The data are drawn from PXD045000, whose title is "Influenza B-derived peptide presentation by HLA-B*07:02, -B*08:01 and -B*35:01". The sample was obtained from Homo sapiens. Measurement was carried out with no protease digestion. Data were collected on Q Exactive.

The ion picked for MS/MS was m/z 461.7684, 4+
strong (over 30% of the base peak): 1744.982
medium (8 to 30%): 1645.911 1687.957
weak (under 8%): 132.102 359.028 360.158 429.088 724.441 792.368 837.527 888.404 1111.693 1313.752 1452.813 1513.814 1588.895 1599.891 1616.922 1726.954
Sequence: VGAFRSDSAVLLRTRPV
Certainty: fairly confident, 90%
Modifications: none
Elemental formula: C81H138N26O23
Calculated monoisotopic mass: 1843.0428 Da
Mass error: +0.9 ppm
Backbone bonds with an ion: 6 of 16
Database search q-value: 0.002
Protein: Integrin alpha-4 (ITGA4, P13612)
Order not fixed by the main ion series: F4-R5, S6-D7, S8-P16
Fragment ions:
y_6-NH3: 724.44
y_7-NH3: 837.53
y_10: 1111.69
y_12: 1313.75
y_13-NH3: 1452.81
y_14-NH3: 1599.89
y_14: 1616.92
y_15: 1687.96
b_16: 1726.95
y_16: 1744.98